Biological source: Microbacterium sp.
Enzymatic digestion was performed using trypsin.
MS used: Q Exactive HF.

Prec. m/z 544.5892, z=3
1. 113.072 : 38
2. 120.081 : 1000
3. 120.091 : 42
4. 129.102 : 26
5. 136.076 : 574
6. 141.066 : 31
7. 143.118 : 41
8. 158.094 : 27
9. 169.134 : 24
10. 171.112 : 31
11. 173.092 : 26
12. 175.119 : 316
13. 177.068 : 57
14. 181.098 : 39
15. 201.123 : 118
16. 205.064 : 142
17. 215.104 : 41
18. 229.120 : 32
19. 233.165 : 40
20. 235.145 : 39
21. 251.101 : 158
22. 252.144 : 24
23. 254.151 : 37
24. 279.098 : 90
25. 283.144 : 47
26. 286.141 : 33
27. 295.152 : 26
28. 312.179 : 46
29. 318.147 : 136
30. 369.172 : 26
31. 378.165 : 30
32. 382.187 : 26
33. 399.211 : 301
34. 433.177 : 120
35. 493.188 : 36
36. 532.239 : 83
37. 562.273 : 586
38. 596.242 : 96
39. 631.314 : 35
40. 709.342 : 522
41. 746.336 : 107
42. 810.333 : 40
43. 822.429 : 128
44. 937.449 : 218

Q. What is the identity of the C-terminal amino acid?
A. Residue: arginine (R).

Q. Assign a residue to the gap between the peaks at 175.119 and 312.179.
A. The step is 137.060; histidine (H) has residue mass 137.059 and matches it.

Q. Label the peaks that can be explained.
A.
| m/z | ion |
|---|---|
| 120.081 | immonium F |
| 136.076 | immonium Y |
| 141.066 | b2-CH4SO+ |
| 143.118 | int. GL-CO |
| 158.094 | y1-NH3+ |
| 171.112 | int. GL |
| 175.119 | y1+ |
| 177.068 | a2+ |
| 201.123 | int. LD-CO |
| 205.064 | b2+ |
| 215.104 | int. VD |
| 229.120 | int. LD |
| 251.101 | int. YS |
| 254.151 | b3-CH4SO+ |
| 279.098 | int. DY |
| 286.141 | int. GLD |
| 295.152 | y2-NH3+ |
| 312.179 | y2+ |
| 318.147 | b3+ |
| 378.165 | int. DYV |
| 382.187 | y3-NH3+ |
| 399.211 | y3+ |
| 433.177 | b4+ |
| 532.239 | b5-CH4SO+ |
| 562.273 | y4+ |
| 596.242 | b5+ |
| 631.314 | b6-CH4SO+ |
| 709.342 | y5+ |
| 746.336 | b7-CH4SO+ |
| 810.333 | b7+ |
| 822.429 | y6+ |
| 937.449 | y7+ |

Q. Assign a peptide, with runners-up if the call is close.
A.
1) M(+15.99)GLDYVDIFYSHR, 0.99

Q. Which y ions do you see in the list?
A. y1, y2, y3, y4, y5, y6 and y7.